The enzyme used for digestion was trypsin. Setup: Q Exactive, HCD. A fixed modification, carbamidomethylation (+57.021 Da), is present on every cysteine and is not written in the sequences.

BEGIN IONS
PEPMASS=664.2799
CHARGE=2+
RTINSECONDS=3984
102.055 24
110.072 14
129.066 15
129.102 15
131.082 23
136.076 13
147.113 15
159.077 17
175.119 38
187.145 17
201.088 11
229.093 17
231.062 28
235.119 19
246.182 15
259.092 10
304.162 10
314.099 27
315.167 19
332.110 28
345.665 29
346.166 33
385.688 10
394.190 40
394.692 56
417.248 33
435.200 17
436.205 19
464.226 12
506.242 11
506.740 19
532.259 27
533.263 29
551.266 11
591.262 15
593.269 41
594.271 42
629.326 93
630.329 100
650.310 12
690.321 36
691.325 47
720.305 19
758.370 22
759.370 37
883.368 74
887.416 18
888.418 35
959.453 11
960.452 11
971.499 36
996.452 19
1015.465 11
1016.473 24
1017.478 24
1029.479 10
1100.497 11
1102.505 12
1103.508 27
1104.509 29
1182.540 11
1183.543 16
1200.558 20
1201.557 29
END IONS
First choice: DDTLYEDDDVK, probability 50%; else DDTIYEDDDVK, probability 50%
I/L variants: identical fragment masses.
Identified fragments (best match):
102.055 imm(E)
129.102 y1-H2O
136.076 imm(Y)
147.113 y1
231.062 b2
246.182 y2
314.099 b3-H2O
332.110 b3
591.262 y5
720.305 y6
883.368 y7
996.452 y8